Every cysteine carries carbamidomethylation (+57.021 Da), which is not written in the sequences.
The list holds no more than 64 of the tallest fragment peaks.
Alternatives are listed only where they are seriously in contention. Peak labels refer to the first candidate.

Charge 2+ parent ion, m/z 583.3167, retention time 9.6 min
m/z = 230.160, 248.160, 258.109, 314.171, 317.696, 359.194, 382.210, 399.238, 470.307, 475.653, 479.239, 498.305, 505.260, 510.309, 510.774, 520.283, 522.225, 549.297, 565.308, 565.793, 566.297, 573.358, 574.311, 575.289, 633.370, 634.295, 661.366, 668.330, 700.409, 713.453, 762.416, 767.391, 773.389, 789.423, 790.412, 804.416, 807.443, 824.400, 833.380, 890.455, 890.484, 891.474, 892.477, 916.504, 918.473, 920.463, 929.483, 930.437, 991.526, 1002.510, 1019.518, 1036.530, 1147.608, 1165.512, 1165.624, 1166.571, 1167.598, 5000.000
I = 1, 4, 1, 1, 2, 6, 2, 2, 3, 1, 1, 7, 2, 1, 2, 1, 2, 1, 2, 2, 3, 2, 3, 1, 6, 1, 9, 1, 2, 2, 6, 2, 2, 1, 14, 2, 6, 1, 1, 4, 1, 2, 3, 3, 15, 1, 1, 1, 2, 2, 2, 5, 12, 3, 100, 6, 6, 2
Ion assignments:
248.16,y2
359.19,y3-NH3
382.21,b3-NH3
399.24,b3
470.31,a4
498.31,b4
505.26,y4
574.31,precursor-H2O^2+
633.37,a5
661.37,b5
668.33,y5
762.42,a6
767.39,y6
773.39,b6-NH3
790.41,b6
918.47,b7
991.53,a8
1019.52,b8
1165.62,precursor
Sequences that fit:
  LREVYEQTK, probability 99%
Elemental formula: C51H84N14O17; Theoretical neutral mass: 1164.6139 Da; Intensity explained: 67%; Cleavages seen: 6 of 8; Precursor neutral mass: 1164.619 Da; Residues the ladder does not order: L1-E3

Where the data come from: organism=Adineta vaga. Sample details: material: whole animal soluble protein extract. The proteins underwent trypsin digestion. Data acquired on timsTOF Pro.